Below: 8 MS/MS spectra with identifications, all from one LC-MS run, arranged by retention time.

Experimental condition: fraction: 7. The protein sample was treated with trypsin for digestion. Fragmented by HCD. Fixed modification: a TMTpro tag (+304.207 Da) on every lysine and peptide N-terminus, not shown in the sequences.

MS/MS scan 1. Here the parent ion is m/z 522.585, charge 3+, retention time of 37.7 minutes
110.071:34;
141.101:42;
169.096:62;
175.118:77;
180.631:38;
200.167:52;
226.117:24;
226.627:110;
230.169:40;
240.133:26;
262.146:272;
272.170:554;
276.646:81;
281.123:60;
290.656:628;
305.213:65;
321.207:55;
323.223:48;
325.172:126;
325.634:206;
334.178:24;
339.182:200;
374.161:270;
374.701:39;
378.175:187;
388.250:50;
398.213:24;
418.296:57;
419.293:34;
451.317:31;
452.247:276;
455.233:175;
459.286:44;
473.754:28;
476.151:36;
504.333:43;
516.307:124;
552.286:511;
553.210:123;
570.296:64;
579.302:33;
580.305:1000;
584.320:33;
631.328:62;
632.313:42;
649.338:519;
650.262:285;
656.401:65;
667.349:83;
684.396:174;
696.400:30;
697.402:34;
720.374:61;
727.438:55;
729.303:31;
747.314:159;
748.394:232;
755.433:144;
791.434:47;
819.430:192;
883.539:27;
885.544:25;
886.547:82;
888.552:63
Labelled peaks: 175.118 [y1 +R]; 272.170 [y2 +P]; 553.210 [y5 +GGS[Phospho]]; 650.262 [y6 +P]; 325.634 [y6^2]; 747.314 [y7 +P]; 374.161 [y7^2]; 452.247 [b1 +M[Oxidation]]; 580.305 [b3 +AG]; 748.394 [b5 +PA]; 819.430 [b6 +A]; 398.213 [y4-98]; 455.233 [y5-98]; 552.286 [y6-98]; 276.646 [y6-98^2]; 649.338 [y7-98]; 729.303 [y7-18]; 325.172 [y7-98^2]; 720.374 [y8-98]; 459.286 [b2-64]; 516.307 [b3-64]; 684.396 [b5-64]; 755.433 [b6-64]; 791.434 [a6]; 141.101 [int. PA-28]; 169.096 [int. PA]; 226.117 [int. AGP]; 240.133 [int. PAA]; 476.151 [int. PPGGS[Phospho]]; 305.213 [whole tag]
Call: M[Oxidation]AGPAAPPGGS[Phospho]PR, almost certain
Formula: C57[13C]7H106N17[15N]2O22PS
Bonds covered: 8 of 12
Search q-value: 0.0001

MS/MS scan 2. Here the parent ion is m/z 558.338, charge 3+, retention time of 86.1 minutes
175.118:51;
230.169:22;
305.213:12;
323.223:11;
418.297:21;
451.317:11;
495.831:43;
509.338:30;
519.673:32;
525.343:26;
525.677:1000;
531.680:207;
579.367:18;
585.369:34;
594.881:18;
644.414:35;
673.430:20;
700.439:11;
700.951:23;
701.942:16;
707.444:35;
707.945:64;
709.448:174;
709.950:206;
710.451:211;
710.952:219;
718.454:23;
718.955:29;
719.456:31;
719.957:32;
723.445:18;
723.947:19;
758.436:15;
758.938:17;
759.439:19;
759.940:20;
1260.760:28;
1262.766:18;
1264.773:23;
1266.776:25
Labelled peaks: 175.118 [y1 +R]; 585.369 [y5]; 509.338 [y6^2 +K]; 418.297 [b1 +L]; 579.367 [y8-98^2]; 495.831 [b4-98^2]; 594.881 [b6-98^2]; 644.414 [b7-98^2]; 700.951 [b8-98^2]; 525.677 [p-98^3]; 305.213 [whole tag]
Call: LAS[Phospho]KPTVIR, highly likely
Formula: C60[13C]14H132N15[15N]4O21P
Bonds covered: 4 of 8
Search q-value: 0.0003

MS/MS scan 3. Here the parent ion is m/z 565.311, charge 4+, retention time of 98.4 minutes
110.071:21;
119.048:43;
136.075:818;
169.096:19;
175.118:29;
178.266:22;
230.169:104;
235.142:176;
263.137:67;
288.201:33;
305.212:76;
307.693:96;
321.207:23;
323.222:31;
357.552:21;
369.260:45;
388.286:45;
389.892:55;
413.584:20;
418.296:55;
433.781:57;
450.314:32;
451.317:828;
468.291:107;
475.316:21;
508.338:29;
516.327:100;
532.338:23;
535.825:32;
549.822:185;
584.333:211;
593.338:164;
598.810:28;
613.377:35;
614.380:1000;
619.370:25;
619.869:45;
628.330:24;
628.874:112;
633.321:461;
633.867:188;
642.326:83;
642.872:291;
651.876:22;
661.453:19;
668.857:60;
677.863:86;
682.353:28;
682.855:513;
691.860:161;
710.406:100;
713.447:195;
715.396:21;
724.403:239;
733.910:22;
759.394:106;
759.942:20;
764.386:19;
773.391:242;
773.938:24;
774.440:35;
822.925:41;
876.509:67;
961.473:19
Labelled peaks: 451.317 [y1 +K]; 614.380 [y2 +Y]; 307.693 [y2^2]; 713.447 [y3 +V]; 876.509 [y4 +Y]; 369.260 [b1^2 +K]; 433.781 [b2^2 +E]; 598.810 [b4^2 +S[Phospho]Y]; 642.326 [b5^2 +S]; 691.860 [b6^2 +V]; 773.391 [b7^2 +Y]; 822.925 [b8^2 +V]; 468.291 [b3-98^2]; 549.822 [b4-98^2]; 593.338 [b5-98^2]; 633.321 [b5-18^2]; 642.872 [b6-98^2]; 682.855 [b6-18^2]; 724.403 [b7-98^2]; 764.386 [b7-18^2]; 773.938 [b8-98^2]; 235.142 [int. VY-28]; 263.137 [int. VY]; 136.075 [imm(Y)]; 305.212 [whole tag]; 774.440 [b8-98^2 13C]
Call: KES[Phospho]YSVYVYK, almost certain
Formula: C84[13C]21H164N15[15N]6O30P
Bonds covered: 8 of 9

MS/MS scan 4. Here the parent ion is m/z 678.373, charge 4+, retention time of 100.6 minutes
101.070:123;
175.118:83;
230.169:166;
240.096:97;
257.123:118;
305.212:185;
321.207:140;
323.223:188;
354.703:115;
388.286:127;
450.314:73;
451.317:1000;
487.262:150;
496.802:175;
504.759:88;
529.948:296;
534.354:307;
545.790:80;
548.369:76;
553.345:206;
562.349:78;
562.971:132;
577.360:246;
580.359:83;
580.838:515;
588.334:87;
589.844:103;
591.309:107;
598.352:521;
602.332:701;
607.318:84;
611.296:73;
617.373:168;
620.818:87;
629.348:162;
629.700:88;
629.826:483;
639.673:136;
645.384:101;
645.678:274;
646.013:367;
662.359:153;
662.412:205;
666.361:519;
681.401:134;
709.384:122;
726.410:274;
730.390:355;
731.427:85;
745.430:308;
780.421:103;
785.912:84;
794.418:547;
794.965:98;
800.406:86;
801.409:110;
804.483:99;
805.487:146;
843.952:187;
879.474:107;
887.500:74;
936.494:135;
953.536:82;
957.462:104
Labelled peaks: 451.317 [y1 +K]; 598.352 [y2 +M[Oxidation]]; 726.410 [y3 +Q]; 953.536 [y5 +NL]; 545.790 [b4^2]; 602.332 [b5^2 +I]; 666.361 [b6^2 +Q]; 730.390 [b7^2 +Q]; 794.418 [b8^2 +Q]; 843.952 [b9^2 +V]; 879.474 [b10^2 +A]; 936.494 [b11^2 +N]; 534.354 [y2-64]; 662.412 [y3-64]; 709.384 [y3-17]; 496.802 [b4-98^2]; 553.345 [b5-98^2]; 617.373 [b6-98^2]; 681.401 [b7-98^2]; 745.430 [b8-98^2]; 785.912 [b8-17^2]; 794.965 [b9-98^2]; 887.500 [b11-98^2]; 257.123 [int. QQ]; 101.070 [imm(Q)]; 305.212 [whole tag]
Call: KDS[Phospho]AIQQQVANLQM[Oxidation]K, highly likely
Formula: C95[13C]21H200N25[15N]6O37PS
Bonds covered: 11 of 14
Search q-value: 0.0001

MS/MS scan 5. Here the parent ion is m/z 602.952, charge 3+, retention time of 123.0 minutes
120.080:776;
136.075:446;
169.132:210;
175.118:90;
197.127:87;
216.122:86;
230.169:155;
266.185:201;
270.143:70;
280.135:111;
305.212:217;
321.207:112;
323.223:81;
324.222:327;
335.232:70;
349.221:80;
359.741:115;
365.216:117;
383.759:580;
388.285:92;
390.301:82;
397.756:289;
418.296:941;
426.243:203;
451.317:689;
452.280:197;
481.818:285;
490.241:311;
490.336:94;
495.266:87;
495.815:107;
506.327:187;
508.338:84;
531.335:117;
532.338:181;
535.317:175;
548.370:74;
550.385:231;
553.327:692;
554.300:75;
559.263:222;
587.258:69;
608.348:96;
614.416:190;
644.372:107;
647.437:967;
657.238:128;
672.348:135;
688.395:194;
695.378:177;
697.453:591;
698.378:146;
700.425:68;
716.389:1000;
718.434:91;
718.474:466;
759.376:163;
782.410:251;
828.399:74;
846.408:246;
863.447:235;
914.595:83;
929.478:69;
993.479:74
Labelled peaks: 175.118 [y1 +R]; 490.241 [y4 +PM[Oxidation]A]; 657.238 [y5 +S[Phospho]]; 452.280 [b1 +F]; 553.327 [b2 +T]; 716.389 [b3 +Y]; 426.243 [y4-64]; 559.263 [y5-98]; 280.135 [y5-98^2]; 672.348 [y6-98]; 759.376 [y7-98]; 846.408 [y8-98]; 993.479 [y9-98]; 535.317 [b2-18]; 698.378 [b3-18]; 688.395 [a3]; 120.080 [imm(F)]; 136.075 [imm(Y)]; 305.212 [whole tag]
Call: FTYFSSLS[Phospho]PM[Oxidation]AR, almost certain
Formula: C73[13C]7H121N16[15N]2O25PS
Bonds covered: 6 of 11
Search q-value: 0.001

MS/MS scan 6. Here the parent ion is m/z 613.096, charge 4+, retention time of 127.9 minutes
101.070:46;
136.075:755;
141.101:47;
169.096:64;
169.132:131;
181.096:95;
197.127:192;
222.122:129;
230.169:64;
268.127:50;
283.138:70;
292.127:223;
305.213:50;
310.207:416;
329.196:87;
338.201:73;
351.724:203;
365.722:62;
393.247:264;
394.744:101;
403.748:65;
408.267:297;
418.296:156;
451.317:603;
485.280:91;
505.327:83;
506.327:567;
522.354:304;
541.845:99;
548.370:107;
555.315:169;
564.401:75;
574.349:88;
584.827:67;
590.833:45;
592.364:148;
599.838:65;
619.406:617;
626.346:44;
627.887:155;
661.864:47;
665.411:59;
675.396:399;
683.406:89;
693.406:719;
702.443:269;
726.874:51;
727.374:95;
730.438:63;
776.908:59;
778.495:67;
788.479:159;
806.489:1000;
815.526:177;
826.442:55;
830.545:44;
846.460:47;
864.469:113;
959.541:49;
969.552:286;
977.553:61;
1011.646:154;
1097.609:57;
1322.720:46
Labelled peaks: 451.317 [y1 +K]; 522.354 [y2 +A]; 619.406 [y3 +P]; 310.207 [y3^2]; 555.315 [y7^2]; 590.833 [y8^2 +A]; 418.296 [b1 +I]; 505.327 [b2 +S]; 592.364 [b3 +S]; 693.406 [b4 +T]; 806.489 [b5 +L]; 969.552 [b6 +Y]; 1097.609 [b7 +Q]; 702.443 [y4-98]; 351.724 [y4-98^2]; 815.526 [y5-98]; 408.267 [y5-98^2]; 1011.646 [y7-98]; 506.327 [y7-98^2]; 541.845 [y8-98^2]; 627.887 [y10-98^2]; 574.349 [b3-18]; 675.396 [b4-18]; 788.479 [b5-18]; 1322.720 [b10-18]; 665.411 [a4]; 778.495 [a5]; 141.101 [int. AP-28]; 169.096 [int. AP]; 169.132 [int. PV-28]; 197.127 [int. PV]; 292.127 [int. YQ]; 101.070 [imm(Q)]; 136.075 [imm(Y)]; 305.213 [whole tag]
Call: ISSTLYQATAPVLT[Phospho]PAK, almost certain
Formula: C96[13C]14H184N21[15N]4O34P
Bonds covered: 12 of 16
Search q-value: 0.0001

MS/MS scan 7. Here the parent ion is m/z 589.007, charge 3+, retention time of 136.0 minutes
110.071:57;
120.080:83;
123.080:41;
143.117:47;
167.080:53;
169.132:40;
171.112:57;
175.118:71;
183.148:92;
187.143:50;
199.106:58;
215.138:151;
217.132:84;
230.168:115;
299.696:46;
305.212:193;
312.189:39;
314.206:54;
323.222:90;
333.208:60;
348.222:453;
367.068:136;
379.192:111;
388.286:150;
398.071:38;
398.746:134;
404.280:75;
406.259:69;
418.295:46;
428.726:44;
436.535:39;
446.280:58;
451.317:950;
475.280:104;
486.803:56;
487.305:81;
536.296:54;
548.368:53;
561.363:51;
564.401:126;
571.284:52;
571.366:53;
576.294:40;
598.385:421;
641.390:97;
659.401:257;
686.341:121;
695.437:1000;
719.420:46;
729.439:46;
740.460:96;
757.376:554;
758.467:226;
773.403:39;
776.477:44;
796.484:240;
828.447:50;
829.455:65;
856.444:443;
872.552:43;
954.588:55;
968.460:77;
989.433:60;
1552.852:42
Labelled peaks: 451.317 [y1 +K]; 598.385 [y2 +F]; 299.696 [y2^2]; 695.437 [y3 +P]; 348.222 [y3^2]; 796.484 [y4 +T]; 398.746 [y4^2]; 406.259 [b1 +T]; 686.341 [b3 +S[Phospho]I]; 757.376 [b4 +A]; 856.444 [b5 +V]; 446.280 [y5-18^2]; 475.280 [b2-98]; 659.401 [b4-98]; 758.467 [b5-98]; 828.447 [a5]; 143.117 [int. AV-28]; 171.112 [int. AV]; 187.143 [int. IT-28]; 199.106 [int. TP]; 215.138 [int. IT]; 312.189 [int. ITP]; 314.206 [int. VIT]; 120.080 [imm(F)]; 305.212 [whole tag]
Call: TS[Phospho]IAVITPFK, almost certain
Formula: C67[13C]14H136N13[15N]4O23P
Bonds covered: 8 of 9
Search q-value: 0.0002

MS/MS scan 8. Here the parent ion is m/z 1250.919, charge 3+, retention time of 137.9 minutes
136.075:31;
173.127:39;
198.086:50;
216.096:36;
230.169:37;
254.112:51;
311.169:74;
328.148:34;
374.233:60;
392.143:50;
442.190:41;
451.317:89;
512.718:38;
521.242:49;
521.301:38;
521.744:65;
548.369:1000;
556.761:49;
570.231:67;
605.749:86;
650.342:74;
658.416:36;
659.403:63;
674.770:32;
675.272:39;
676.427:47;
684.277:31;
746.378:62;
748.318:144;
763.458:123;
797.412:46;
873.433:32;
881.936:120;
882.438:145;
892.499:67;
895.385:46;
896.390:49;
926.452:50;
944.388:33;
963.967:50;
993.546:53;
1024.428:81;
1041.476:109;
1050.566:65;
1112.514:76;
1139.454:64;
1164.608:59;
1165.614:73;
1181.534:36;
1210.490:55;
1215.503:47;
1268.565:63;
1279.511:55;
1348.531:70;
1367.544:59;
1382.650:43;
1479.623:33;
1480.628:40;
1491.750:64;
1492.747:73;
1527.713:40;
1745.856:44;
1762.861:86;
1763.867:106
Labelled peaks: 451.317 [y1 +K]; 548.369 [y2 +P]; 676.427 [y3 +Q]; 763.458 [y4 +S]; 892.499 [y5 +E]; 993.546 [y6 +T]; 1050.566 [y7 +G]; 1164.608 [y8 +N]; 1491.750 [y11 +PTE]; 746.378 [y11^2]; 1762.861 [y14 +PSS]; 881.936 [y14^2]; 748.318 [b3 +S[Phospho]FE]; 895.385 [b4 +F]; 1024.428 [b5 +E]; 1139.454 [b6 +D]; 1210.490 [b7 +A]; 658.416 [y3-18]; 659.403 [y3-17]; 521.301 [b2-98]; 650.342 [b3-98]; 797.412 [b4-98]; 926.452 [b5-98]; 1041.476 [b6-98]; 1112.514 [b7-98]; 1279.511 [b8-18]; 1479.623 [b10-18]; 1527.713 [b11-98]; 198.086 [int. QS-18]; 216.096 [int. QS]; 328.148 [int. PTE]; 392.143 [int. FED]; 442.190 [int. PTEN]; 136.075 [imm(Y)]; 882.438 [y14^2 13C]; 896.390 [b4 13C]; 1165.614 [y8 13C]; 1480.628 [b10-18 13C]; 1492.747 [y11 13C]; 1763.867 [y14 13C]
Call: S[Phospho]FEFEDASSLQSLYPSSPTENGTESQPK, almost certain
Formula: C148[13C]14H247N34[15N]4O61P
Bonds covered: 15 of 27
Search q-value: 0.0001